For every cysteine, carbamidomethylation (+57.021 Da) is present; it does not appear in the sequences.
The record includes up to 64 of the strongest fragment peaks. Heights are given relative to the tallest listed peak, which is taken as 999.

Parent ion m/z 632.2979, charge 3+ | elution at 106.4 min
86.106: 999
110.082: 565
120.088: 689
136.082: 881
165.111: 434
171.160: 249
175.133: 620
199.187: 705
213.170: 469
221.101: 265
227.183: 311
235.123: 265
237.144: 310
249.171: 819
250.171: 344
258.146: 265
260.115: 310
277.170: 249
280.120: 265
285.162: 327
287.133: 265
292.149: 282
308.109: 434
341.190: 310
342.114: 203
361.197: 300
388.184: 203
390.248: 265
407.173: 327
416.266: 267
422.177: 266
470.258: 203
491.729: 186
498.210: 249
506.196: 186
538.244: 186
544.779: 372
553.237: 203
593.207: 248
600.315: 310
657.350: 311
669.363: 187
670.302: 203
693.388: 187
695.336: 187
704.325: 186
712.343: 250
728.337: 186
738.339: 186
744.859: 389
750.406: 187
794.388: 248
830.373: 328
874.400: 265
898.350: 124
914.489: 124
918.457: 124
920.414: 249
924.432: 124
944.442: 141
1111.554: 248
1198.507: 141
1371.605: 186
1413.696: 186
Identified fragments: [(544.779, "y9++"), (744.859, "y13++"), (794.388, "y14++"), (874.400, "y15++"), (308.109, "b2"), (407.173, "b3"), (920.414, "b8"), (728.337, "y6-H2O"), (830.373, "y7-NH3"), (1371.605, "y12-H2O")]
Rank 1: FCVVEGDLQTNRDADR
Probability correct: 0.90
Chemical formula: C77H123N25O29S
Precursor mass error: +4.2 ppm
Protein match: Hydrogenase/urease maturation factor HypB (hypB, O25560)
Position in protein: 74-89
Observed mass: 1893.872 Da
Residues whose order the peaks leave open: V4-D7, Q9-R16

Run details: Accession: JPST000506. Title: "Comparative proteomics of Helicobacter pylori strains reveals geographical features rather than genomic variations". Recorded for this sample: organism: Helicobacter pylori. Peptides were produced with trypsin as the protease.